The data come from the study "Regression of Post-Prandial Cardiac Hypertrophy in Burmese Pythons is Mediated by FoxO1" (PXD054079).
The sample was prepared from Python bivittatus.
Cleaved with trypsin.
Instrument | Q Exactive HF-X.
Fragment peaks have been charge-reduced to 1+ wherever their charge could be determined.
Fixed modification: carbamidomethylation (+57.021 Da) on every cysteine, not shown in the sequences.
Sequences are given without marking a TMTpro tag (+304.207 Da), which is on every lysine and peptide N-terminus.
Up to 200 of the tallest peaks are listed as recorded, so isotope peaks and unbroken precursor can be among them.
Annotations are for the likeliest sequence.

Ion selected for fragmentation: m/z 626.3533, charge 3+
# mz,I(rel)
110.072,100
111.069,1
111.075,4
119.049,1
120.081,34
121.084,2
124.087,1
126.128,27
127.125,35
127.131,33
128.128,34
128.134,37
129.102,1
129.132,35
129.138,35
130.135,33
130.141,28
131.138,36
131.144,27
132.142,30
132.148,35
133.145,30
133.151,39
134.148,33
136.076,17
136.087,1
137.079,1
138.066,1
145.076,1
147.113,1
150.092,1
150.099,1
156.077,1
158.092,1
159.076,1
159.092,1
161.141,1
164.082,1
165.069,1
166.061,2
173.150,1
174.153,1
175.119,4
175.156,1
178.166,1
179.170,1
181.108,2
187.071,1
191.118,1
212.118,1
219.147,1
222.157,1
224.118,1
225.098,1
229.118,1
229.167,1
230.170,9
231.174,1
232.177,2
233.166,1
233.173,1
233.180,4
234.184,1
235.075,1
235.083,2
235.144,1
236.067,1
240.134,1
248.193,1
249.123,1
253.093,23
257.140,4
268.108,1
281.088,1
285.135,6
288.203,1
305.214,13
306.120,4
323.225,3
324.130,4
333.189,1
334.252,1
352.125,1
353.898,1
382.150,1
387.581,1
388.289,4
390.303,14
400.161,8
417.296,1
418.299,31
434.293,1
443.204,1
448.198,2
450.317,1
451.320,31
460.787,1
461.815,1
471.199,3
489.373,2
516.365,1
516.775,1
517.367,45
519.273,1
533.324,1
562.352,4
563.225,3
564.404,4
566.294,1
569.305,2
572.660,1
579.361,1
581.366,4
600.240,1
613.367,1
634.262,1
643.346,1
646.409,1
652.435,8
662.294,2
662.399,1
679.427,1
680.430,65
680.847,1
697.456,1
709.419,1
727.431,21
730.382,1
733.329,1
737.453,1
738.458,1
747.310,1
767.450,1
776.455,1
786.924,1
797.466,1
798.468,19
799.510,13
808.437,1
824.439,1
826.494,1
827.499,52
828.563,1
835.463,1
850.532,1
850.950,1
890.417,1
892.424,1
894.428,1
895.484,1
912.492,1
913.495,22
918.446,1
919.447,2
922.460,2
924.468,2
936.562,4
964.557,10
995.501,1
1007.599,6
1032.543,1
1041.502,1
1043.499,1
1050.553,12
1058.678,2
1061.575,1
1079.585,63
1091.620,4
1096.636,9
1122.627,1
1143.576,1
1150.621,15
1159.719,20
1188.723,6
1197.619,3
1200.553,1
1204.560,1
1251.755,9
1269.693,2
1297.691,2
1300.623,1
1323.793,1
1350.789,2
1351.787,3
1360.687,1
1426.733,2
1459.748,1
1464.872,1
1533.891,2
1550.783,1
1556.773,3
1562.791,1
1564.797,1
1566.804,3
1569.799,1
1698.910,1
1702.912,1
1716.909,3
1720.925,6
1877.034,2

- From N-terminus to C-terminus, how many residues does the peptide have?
  Number of residues: 10.

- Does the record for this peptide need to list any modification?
  No reportable modification.

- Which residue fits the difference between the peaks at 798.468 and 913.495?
  Difference 115.027, in line with aspartate (D) (residue mass 115.027).

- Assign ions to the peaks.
  110.072 (immonium H); 111.075 (immonium H isotope); 120.081 (immonium F); 121.084 (immonium F isotope); 126.128 (reporter ion); 127.125 (reporter ion); 127.131 (reporter ion); 128.128 (reporter ion); 128.134 (reporter ion); 129.132 (reporter ion); 129.138 (reporter ion); 130.135 (reporter ion); 130.141 (reporter ion); 131.138 (reporter ion); 131.144 (reporter ion); 132.142 (reporter ion); 132.148 (reporter ion); 133.145 (reporter ion); 133.151 (reporter ion); 134.148 (reporter ion); 136.076 (immonium Y); 137.079 (immonium Y isotope); 159.076 (int. DA-CO); 187.071 (int. DA); 225.098 (int. HD-CO); 253.093 (int. HD); 257.140 (int. FH-CO); 285.135 (int. FH); 305.214 (cleaved tag); 324.130 (int. HDA); 390.303 (a1); 400.161 (int. FHD); 418.299 (b1); 434.293 (y1-NH3); 448.198 (int. YFH); 451.320 (y1); 471.199 (int. FHDA); 489.373 (a2); 516.775 (y6-H2O(2+)); 517.367 (b2); 562.352 (y2-H2O); 563.225 (int. YFHD); 652.435 (a3); 680.430 (b3); 680.847 (y8(2+)); 709.419 (y3-H2O); 727.431 (y3); 730.382 (y9(2+)); 798.468 (y4); 799.510 (a4); 827.499 (b4); 895.484 (y5-H2O); 913.495 (y5); 936.562 (a5); 964.557 (b5); 1032.543 (y6-H2O); 1050.553 (y6); 1061.575 (b6-H2O); 1079.585 (b6); 1122.627 (a7); 1150.621 (b7); 1197.619 (y7); 1269.693 (a8); 1297.691 (b8); 1360.687 (y8); 1426.733 (b9); 1459.748 (y9); 1877.034 (p)

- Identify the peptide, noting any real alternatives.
  IVYFHDAFEK (secure)